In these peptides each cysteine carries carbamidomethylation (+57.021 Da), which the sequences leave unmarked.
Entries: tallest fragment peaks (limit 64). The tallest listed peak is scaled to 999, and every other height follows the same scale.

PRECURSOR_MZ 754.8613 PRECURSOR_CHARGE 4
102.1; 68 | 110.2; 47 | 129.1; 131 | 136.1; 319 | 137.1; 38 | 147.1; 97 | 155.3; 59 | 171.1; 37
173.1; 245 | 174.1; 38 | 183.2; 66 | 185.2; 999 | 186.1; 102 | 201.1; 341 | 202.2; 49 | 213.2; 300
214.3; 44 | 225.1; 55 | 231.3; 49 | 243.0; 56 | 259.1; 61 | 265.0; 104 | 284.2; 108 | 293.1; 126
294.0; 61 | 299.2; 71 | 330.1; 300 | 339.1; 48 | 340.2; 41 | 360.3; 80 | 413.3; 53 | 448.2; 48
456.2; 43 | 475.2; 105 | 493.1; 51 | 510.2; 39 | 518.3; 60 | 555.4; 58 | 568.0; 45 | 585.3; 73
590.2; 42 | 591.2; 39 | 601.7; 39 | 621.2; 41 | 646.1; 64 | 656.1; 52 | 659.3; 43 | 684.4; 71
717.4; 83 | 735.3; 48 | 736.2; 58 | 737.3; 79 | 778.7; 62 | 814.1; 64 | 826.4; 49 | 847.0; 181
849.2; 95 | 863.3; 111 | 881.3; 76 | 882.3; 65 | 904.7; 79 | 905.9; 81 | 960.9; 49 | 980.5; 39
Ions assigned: 147.1 (y1 +K) | 360.3 (y3 +NV) | 475.2 (y4 +D) | 590.2 (y5 +D) | 847.0 (y14^2) | 960.9 (y16^2 +LD) | 717.4 (y18^3 +EV) | 213.2 (b2 +LV) | 284.2 (b3 +A) | 413.3 (b4 +E) | 129.1 (y1-H2O) | 735.3 (y6-H2O) | 736.2 (y6-NH3) | 185.2 (a2) | 863.3 (y7-H2O or y21-NH3^3) | 136.1 (imm Y)
Candidate peptides: {"LVAEEYYEVLDHCSSILNKYDDNVK": "99%"}
Mods: only the fixed ones
Theoretical neutral mass: 3015.4172 Da
Backbone bonds with an ion: 10 of 24
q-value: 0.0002

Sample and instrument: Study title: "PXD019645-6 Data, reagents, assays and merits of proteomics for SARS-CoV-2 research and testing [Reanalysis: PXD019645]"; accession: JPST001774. The data also support Vero E6 genome annotation and spectral libraries for DIA and PRM assays of viral proteins. The protease here was trypsin. Spectrometer: Orbitrap Fusion Lumos. Fragment masses are of low resolution, good to about 0.5 m/z.